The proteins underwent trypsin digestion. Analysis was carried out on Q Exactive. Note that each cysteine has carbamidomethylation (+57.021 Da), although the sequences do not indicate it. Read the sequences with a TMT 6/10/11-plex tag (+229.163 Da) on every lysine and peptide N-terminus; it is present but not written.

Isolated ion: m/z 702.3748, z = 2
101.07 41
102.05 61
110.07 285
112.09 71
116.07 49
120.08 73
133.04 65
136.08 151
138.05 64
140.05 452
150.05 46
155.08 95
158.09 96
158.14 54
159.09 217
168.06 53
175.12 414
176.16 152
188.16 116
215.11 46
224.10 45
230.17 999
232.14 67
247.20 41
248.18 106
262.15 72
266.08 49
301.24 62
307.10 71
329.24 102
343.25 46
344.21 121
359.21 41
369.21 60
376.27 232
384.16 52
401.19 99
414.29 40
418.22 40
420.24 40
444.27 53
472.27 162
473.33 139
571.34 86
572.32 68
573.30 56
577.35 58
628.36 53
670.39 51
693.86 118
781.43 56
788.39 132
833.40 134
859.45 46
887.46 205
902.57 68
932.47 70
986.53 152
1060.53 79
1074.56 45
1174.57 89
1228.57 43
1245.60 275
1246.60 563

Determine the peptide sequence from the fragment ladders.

Given a precursor m/z of 702.3748 and a charge of 2+, the neutral mass equals 1402.735 Da.

For the y series, read from the C-terminus and start from water plus a proton (19.018):
y1 175.12: +156.10 = R
y2 232.14: +57.02 = G
y3 418.22: +186.08 = W
y ion 833.40: +415.18 = a gap (residues unknown)
y ion 932.47: +99.07 = V
y ion 1060.53: +128.06 = Q
MH+ minus the last y ion: 343.21 = N with the terminal +229.16

b ions in order from the N-terminus, measured from a proton (1.007):
b1 344.21: +343.20 = N with the terminal +229.16
b2 472.27: +128.06 = Q
b3 571.34: +99.07 = V
b4 628.36: +57.02 = G
b5 788.39: +160.03 = C(+57.02)
b6 887.46: +99.07 = V
b7 986.53: +99.07 = V
Subtract the last b ion from the whole peptide (MH+, less water): 399.20 = a gap (residues unknown)

The matched sequence, NQVGCVVWGR, has a theoretical mass of 1402.734 Da.

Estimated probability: 99%
Marked peaks:
* 101.07 = Q immonium
* 112.09 = R-NH3 immonium
* 133.04 = C(cam) immonium
* 158.09 = y1-NH3
* 159.09 = W immonium
* 175.12 = y1
* 215.11 = y2-NH3
* 230.17 = tag ion
* 232.14 = y2
* 344.21 = b1
* 401.19 = y3-NH3
* 418.22 = y3
* 444.27 = a2
* 472.27 = b2
* 571.34 = b3
* 628.36 = b4
* 693.86 = prec-NH3²⁺
* 788.39 = b5
* 833.40 = y7
* 887.46 = b6
* 932.47 = y8
* 986.53 = b7
* 1060.53 = y9